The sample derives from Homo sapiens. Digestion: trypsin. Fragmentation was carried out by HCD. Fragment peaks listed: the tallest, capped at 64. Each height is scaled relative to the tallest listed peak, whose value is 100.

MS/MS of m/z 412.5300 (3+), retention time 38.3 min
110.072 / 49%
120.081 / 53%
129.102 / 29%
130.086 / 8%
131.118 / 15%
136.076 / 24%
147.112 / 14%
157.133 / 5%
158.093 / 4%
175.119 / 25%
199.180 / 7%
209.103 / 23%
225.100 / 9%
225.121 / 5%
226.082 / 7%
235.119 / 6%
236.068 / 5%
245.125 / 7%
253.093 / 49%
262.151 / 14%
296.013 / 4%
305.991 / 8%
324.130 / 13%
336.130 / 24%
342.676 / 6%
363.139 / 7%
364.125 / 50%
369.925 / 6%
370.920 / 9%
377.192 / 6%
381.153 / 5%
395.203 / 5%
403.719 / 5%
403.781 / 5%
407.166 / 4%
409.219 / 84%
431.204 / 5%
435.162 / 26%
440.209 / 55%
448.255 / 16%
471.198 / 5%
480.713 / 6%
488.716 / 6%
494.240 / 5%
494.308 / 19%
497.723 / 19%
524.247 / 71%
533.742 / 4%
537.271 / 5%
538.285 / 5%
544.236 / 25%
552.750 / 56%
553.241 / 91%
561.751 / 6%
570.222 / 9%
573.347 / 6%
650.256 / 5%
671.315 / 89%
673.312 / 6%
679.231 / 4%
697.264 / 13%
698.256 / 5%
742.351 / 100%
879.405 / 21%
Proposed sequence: LQDHAFDFSR (near certain)
Chemical formula: C55H78N16O17
Theoretical neutral mass: 1234.5731 Da
Mass error: -4.0 ppm
Intensity explained: 68%
Bonds covered: 9 of 9
Organism: Homo sapiens
Observed mass: 1234.568 Da
Residues whose order the peaks leave open: none
Assigned peaks: 110.07 = Imm-H | 120.08 = Imm-F | 158.09 = y1-NH3 | 175.12 = y1 | 209.10 = internal-HA | 225.10 = internal-DH-CO | 225.12 = b2-NH3 | 245.13 = y2-NH3 | 253.09 = internal-DH | 262.15 = y2 | 324.13 = internal-DHA | 381.15 = internal-QDH | 409.22 = y3 | 431.20 = y7-H2O++ | 440.21 = y7++ | 471.20 = internal-DHAF | 488.72 = y8-H2O++ | 494.24 = b4 | 497.72 = y8++ | 524.25 = y4 | 552.75 = y9-H2O++ | 553.24 = y9-NH3++ | 561.75 = y9++ | 671.32 = y5 | 742.35 = y6 | 879.41 = y7